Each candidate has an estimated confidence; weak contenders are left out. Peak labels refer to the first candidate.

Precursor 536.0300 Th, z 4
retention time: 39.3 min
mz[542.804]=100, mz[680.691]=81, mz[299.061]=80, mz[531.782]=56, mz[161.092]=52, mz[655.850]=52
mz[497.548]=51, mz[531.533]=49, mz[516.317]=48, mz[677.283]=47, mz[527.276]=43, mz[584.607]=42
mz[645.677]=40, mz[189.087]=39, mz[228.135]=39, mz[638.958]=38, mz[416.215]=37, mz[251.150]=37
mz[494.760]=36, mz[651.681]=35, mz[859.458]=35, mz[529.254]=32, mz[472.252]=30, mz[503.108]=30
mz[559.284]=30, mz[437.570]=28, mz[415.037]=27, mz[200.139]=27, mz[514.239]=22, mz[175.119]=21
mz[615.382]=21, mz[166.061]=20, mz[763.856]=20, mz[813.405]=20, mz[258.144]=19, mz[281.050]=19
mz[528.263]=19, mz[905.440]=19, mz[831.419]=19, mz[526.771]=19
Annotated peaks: 516.317 y4 | 615.382 y5 +V | 859.458 y7 +DE | 542.804 y9 2+ +PK | 655.850 y11 2+ +PE | 437.570 y11 3+ | 651.681 y16 3+ | 680.691 y17 3+ +S | 189.087 b2 +TS | 831.419 b7 | 416.215 b7 2+ | 813.405 b14 2+ | 258.144 y2-NH3 | 161.092 a2 | 531.533 prec-H2O 4+ | 531.782 prec-H2O 4+ isotope
Peptide: TSEQKKEPEPKDEVLQQK [0.90]
PTMs: none | Mass error: -4.8 ppm | Matched intensity: 47% | Protein match: Microtubule-associated protein 1A (MAP1A, P78559) | Protein's organism: Homo sapiens | Stretches of unproven order: E3-E7, P8-E9, P10-K11, D12-E13, L15-K18

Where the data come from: The sample comes from Homo sapiens. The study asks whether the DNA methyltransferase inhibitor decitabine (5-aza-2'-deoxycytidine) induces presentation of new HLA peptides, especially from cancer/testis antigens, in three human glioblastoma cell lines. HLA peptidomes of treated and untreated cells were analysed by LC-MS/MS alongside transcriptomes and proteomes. Sample details: material: glioblastoma cell line cells. The experiment used HCD for fragmentation.